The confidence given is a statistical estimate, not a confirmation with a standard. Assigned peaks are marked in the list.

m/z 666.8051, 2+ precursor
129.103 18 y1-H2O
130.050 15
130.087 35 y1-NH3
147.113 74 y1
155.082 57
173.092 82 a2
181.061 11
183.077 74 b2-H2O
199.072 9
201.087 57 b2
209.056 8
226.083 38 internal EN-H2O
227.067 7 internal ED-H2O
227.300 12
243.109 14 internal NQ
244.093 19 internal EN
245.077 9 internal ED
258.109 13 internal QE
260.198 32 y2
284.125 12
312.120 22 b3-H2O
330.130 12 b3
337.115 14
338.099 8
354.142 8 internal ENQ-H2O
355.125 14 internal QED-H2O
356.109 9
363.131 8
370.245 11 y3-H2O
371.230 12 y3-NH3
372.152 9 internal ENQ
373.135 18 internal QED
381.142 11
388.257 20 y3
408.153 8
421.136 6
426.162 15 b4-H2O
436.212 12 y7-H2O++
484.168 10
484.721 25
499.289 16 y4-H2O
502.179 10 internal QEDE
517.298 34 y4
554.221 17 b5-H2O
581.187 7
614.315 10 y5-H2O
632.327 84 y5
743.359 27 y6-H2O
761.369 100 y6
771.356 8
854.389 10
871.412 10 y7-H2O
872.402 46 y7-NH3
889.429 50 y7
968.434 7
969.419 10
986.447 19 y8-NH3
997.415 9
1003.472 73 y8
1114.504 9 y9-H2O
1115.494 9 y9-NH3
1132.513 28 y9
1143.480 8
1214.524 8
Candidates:
  EAENQEDEQIK: 0.90
Mods: none; Calculated mass: 1331.5841 Da; Explained intensity: 80%; Bond coverage: 9 of 10; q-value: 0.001; Stretches of unproven order: E1-A2

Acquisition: The sample originates from Arabidopsis thaliana. Experimental condition: strain: Col-0; material: seedlings, 7-day-old; extract: streptavidin pull-down of biotinylated proteins, on-bead trypsin digest. Proteins were subjected to digestion with trypsin. MS2 spectra: HCD, acquired on Orbitrap Exploris 480.